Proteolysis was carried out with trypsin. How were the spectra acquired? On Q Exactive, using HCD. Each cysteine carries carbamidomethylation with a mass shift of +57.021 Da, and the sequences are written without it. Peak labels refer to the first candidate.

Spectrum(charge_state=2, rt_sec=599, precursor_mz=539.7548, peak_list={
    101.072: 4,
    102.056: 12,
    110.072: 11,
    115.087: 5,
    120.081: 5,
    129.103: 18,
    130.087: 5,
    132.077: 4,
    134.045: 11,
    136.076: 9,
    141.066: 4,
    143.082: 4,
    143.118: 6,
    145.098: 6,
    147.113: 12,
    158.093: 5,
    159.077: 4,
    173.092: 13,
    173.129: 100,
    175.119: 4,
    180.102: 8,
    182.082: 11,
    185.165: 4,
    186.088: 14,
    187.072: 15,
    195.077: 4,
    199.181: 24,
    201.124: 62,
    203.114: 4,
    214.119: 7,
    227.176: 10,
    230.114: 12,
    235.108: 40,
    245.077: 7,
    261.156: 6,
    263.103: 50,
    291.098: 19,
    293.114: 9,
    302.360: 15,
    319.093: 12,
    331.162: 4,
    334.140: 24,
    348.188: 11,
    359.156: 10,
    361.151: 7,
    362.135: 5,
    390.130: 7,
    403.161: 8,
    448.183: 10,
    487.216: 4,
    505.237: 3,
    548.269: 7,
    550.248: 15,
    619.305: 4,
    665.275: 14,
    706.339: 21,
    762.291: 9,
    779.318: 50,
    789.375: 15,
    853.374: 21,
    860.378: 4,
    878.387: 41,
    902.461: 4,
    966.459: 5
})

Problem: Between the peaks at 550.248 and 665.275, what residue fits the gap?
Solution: The gap equals 115.027 and corresponds to aspartate (D), which has a residue mass of 115.027.

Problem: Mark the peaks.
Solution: y1 at 147.113, y2 at 261.156, y3 at 348.188, y5 at 550.248, y6 at 665.275, y7 at 779.318, y8 at 878.387, b2 at 201.124, y1-H2O at 129.103, y1-NH3 at 130.087, y3-NH3 at 331.162, y7-NH3 at 762.291, y8-H2O at 860.378, a2 at 173.129

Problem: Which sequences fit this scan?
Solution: SLVNDSDSNK [very strong]

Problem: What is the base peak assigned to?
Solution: m/z 173.129: a2, the first 2 residues (SL), charge 1+, minus CO.